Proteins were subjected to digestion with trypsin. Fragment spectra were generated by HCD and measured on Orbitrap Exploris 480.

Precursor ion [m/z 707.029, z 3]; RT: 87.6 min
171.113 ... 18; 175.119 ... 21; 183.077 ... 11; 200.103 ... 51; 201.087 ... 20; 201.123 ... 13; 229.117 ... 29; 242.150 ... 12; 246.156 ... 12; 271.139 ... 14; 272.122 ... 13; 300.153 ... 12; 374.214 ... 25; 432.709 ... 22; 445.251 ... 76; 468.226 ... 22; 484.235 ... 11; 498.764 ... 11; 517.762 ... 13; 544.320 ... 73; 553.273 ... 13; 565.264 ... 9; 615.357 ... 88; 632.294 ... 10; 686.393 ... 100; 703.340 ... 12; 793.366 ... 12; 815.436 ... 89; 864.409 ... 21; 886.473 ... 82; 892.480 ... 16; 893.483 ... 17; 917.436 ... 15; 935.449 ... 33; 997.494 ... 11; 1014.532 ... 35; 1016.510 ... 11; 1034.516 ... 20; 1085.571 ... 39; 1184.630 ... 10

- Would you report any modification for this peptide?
  No, none.

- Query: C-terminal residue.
  Arginine [R].

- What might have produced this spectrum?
  IDATTYQAAVAQAEAAVAQAR
Probability: 99%
Not ruled out: none

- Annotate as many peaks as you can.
  int(AV) 171.113
y(1) 175.119
int(AE-H2O) 183.077
int(QA) 200.103
int(AE) 201.087
a(2) 201.123
b(2) 229.117
int(AAV) 242.150
y(2) 246.156
int(QAA) 271.139
int(AEA) 272.122
b(3) 300.153
y(3) 374.214
y(4) 445.251
b(5)-H2O 484.235
y(10)-H2O^2 498.764
y(5) 544.320
y(6) 615.357
y(7) 686.393
b(7) 793.366
y(8) 815.436
b(8) 864.409
y(9) 886.473
b(9)-H2O 917.436
b(9) 935.449
y(10) 1014.532
b(10)-H2O 1016.510
b(10) 1034.516
y(11) 1085.571
y(12) 1184.630

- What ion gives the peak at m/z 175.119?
  The peak at m/z 175.119 belongs to y(1), i.e. the last residue (R), charge 1+.

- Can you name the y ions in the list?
  y1, y2, y3, y4, y5, y6, y7, y8, y9, y10, y11 and y12.

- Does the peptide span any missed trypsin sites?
  There are none.